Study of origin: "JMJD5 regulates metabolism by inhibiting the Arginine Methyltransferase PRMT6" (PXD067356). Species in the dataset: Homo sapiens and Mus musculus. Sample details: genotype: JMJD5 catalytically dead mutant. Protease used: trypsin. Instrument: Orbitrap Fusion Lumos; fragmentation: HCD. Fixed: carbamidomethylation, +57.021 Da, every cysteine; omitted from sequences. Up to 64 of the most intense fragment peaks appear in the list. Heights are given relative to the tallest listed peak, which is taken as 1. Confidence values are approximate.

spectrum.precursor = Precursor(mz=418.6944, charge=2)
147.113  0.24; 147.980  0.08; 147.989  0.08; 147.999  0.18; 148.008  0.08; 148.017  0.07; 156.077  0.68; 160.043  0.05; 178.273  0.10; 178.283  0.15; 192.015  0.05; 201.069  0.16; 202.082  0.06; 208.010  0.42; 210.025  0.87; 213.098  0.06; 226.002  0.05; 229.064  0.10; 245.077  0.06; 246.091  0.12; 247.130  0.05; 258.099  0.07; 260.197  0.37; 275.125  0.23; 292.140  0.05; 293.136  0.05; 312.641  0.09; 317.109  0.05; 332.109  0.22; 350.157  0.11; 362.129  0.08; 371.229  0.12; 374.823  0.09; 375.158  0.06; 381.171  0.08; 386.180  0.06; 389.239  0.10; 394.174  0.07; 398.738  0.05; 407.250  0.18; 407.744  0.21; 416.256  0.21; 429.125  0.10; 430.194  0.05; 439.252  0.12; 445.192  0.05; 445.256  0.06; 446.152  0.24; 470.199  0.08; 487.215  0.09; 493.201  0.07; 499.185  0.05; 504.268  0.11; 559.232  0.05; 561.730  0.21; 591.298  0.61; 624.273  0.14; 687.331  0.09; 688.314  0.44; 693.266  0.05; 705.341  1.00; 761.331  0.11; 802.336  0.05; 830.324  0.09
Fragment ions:
| m/z | ion |
|---|---|
| 147.113 | y_1 +K |
| 260.197 | y_2 +I |
| 389.239 | y_3 +E |
| 504.268 | y_4 +D |
| 591.298 | y_5 +S |
| 705.341 | y_6 +N |
| 246.091 | b_2 +MN |
| 371.229 | y_3-H2O |
| 687.331 | y_6-H2O |
| 688.314 | y_6-NH3 |
| 229.064 | b_2-NH3 |
| 317.109 | internal-NSD |
| 332.109 | internal-SDE |
| 445.192 | internal-SDEI |
| 446.152 | internal-NSDE |
Possible identities:
1. MNSDEIK (99%)
Mods: none | Chemical formula: C33H57N9O14S | Matched intensity: 38% | Backbone bonds with an ion: 6 of 6 | Taxon: Homo sapiens | Measured neutral mass: 835.374 Da | Stretches of unproven order: none